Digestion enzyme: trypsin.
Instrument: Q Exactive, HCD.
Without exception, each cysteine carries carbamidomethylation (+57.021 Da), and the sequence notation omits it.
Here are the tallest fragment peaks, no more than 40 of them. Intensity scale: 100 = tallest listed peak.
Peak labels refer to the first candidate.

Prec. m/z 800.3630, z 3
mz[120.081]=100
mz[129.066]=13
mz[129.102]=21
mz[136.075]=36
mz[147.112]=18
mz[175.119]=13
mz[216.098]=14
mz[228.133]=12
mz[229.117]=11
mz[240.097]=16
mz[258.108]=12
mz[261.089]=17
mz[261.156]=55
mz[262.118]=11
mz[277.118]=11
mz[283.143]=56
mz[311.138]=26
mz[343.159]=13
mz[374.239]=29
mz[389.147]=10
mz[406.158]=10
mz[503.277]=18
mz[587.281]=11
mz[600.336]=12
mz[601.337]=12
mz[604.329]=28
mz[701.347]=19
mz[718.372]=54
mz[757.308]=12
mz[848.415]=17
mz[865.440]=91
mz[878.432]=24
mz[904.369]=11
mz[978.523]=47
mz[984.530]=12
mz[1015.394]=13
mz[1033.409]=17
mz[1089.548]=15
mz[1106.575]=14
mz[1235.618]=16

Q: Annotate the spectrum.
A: [(147.112, "y1 +K"), (261.156, "y2 +N"), (374.239, "y3 +I"), (503.277, "y4 +E"), (604.329, "y5 +T"), (718.372, "y6 +N"), (865.440, "y7 +F"), (978.523, "y8 +L"), (1106.575, "y9 +Q"), (1235.618, "y10 +E"), (311.138, "b2 +FY"), (904.369, "b7"), (1033.409, "b8 +E"), (129.102, "y1-H2O"), (701.347, "y6-NH3"), (848.415, "y7-NH3"), (1089.548, "y9-NH3"), (757.308, "b6-H2O"), (1015.394, "b8-H2O"), (283.143, "a2"), (216.098, "internal NT"), (228.133, "internal IN"), (240.097, "internal EQ-H2O"), (258.108, "internal EQ"), (261.089, "internal EM"), (262.118, "internal FN"), (277.118, "internal FE"), (389.147, "internal MEQ"), (406.158, "internal FEE"), (120.081, "imm(F)"), (136.075, "imm(Y)")]

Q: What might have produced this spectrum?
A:
#1 FYTTDFEEMEQLFNTEINK	0.99